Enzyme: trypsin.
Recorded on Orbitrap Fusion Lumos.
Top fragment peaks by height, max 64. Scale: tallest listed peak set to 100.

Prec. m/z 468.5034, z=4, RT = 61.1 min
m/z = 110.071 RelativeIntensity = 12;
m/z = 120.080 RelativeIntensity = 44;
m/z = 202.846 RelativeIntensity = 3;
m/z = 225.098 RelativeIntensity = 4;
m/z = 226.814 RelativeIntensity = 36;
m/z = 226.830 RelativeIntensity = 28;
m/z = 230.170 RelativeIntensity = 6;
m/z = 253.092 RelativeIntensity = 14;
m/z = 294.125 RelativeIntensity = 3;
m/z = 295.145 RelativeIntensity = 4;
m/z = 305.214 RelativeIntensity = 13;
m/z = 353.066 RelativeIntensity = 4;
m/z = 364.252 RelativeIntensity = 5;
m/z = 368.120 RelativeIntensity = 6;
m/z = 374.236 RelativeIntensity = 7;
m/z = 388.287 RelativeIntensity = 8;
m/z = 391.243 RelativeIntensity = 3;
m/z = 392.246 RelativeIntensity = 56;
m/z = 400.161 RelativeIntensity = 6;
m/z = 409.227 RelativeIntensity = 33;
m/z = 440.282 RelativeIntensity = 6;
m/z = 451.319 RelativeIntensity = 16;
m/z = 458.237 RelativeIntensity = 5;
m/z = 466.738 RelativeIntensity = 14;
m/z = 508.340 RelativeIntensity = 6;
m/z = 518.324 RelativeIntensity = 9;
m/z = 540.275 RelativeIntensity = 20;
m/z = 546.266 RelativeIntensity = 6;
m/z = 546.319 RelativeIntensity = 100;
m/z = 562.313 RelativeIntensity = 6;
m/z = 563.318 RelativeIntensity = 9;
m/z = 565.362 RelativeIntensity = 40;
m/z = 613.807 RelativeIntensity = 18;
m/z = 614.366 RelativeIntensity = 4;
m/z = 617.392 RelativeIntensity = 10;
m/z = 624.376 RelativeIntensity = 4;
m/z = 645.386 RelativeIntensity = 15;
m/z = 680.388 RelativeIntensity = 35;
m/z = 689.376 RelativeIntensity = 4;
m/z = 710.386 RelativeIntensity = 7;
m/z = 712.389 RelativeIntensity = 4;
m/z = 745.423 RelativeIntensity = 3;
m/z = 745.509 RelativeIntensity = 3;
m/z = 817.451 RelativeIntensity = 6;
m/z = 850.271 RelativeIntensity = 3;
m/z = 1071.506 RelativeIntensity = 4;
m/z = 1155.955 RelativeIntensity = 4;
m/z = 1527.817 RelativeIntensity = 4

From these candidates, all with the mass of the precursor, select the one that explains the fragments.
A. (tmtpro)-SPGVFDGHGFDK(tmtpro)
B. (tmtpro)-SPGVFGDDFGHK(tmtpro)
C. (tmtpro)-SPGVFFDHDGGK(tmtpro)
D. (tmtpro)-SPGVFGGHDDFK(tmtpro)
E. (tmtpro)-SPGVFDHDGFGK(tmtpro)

Answer: C

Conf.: 99%
Matched peaks:
m/z 110.071: imm H
m/z 120.080: imm F
m/z 225.098: int(DH-28)
m/z 253.092: int(DH)
m/z 295.145: int(FF)
m/z 305.214: whole tag
m/z 364.252: a1
m/z 368.120: int(DHD)
m/z 392.246: b1
m/z 400.161: int(FDH)
m/z 409.227: y5^2+
m/z 451.319: y1
m/z 466.738: y6^2+
m/z 508.340: y2
m/z 518.324: a3
m/z 540.275: y7^2+
m/z 546.319: b3
m/z 565.362: y3
m/z 613.807: y8^2+
m/z 617.392: a4
m/z 645.386: b4
m/z 680.388: y4
m/z 817.451: y5